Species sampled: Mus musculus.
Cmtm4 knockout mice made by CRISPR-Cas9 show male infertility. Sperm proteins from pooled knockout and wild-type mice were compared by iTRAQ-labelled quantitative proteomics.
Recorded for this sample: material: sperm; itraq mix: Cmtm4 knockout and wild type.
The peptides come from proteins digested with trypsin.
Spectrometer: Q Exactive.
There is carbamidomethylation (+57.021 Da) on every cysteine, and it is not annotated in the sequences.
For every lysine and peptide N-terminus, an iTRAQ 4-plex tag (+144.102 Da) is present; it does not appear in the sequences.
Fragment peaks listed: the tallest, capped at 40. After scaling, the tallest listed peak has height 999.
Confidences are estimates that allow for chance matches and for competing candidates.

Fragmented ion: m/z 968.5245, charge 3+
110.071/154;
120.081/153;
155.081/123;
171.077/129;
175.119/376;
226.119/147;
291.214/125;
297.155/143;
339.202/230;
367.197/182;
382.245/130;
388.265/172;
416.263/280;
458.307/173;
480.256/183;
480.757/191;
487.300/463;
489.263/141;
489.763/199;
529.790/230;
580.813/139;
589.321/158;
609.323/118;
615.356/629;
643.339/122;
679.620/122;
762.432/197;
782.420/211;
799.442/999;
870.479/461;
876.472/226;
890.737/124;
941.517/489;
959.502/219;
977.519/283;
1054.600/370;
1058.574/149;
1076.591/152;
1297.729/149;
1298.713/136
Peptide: ATVAQFNTVTGCVLGSVLAAPGLAASQR
Confidence: fairly confident, 90%
Modified residues: only the fixed ones
Theoretical neutral mass: 2902.5457 Da
Bond coverage: 13 of 27
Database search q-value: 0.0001
Order not shown by the fragments: A1-V3, T10-L14, G15-V17, P21-Q27
Annotation: Imm-F 120.081; internal PG 155.081; y1 175.119; internal APG 226.119; internal AAPG 297.155; internal APGL 339.202; a3 388.265; b3 416.263; b4 487.300; b5 615.356; b6 762.432; y8-NH3 782.420; y8 799.442; y9 870.479; b7 876.472; y10 941.517; b8-H2O 959.502; b8 977.519; y11 1054.600; b9-H2O 1058.574; b9 1076.591; y14 1297.729